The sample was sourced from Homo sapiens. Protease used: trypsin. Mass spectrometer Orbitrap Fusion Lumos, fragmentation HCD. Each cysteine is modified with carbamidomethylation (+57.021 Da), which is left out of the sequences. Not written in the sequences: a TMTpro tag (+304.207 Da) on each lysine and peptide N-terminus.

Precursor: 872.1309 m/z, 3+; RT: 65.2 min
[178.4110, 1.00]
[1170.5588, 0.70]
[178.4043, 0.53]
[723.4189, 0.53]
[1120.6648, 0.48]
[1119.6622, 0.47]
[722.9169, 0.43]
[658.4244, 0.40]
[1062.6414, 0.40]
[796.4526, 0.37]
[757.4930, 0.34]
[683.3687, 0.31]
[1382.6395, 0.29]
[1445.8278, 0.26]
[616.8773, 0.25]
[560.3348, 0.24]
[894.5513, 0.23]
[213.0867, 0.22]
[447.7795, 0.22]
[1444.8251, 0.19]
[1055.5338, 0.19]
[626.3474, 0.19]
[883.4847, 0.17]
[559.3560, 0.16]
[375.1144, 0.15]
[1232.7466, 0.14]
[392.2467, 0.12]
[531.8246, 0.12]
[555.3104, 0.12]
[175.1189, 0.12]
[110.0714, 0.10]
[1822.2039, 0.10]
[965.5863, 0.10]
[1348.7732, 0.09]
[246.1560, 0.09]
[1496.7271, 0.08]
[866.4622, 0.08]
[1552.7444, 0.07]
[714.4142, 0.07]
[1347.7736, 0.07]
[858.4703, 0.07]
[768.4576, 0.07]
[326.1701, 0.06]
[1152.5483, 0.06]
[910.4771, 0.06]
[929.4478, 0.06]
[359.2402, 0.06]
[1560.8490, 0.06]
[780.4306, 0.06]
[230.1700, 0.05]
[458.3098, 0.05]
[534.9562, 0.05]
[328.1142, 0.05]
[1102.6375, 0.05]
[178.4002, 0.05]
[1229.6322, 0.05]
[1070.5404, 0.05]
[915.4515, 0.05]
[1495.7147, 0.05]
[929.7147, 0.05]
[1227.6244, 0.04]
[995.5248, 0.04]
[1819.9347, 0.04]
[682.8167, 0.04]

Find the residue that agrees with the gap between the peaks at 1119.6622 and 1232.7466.
That is a gap of 113.0844, so it matches leucine or isoleucine (L/I) (residue mass 113.0841).

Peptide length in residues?
23 residues long.

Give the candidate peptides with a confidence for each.
SYAGLSGDDPDLGPAHVVTVIAR [0.99]

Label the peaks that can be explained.
1170.5588 -> b9, 723.4189 -> y14++ 13C, 1120.6648 -> y11 13C, 1119.6622 -> y11, 722.9169 -> y14++, 658.4244 -> y6, 1062.6414 -> y10, 796.4526 -> b5, 757.4930 -> y7, 683.3687 -> b4, 1382.6395 -> b11, 1445.8278 -> y14 13C, 616.8773 -> y12++, 560.3348 -> y11++, 894.5513 -> y8, 213.0867 -> int. DP, 447.7795 -> y8++, 1444.8251 -> y14, 1055.5338 -> b8, 626.3474 -> b3, 883.4847 -> b6, 559.3560 -> y5, 375.1144 -> int. SGDD, 1232.7466 -> y12, 392.2467 -> b1, 531.8246 -> y10++, 555.3104 -> b2, 175.1189 -> y1, 110.0714 -> Imm-H, 965.5863 -> y9, 1348.7732 -> y13 13C, 246.1560 -> y2, 866.4622 -> y17++, 1552.7444 -> b13, 1347.7736 -> y13, 768.4576 -> a5, 326.1701 -> int. PDL, 1152.5483 -> b9-H2O, 929.4478 -> b16++, 359.2402 -> y3, 780.4306 -> y15++, 458.3098 -> y4, 328.1142 -> int. DDP, 1102.6375 -> y11-NH3, 1495.7147 -> b12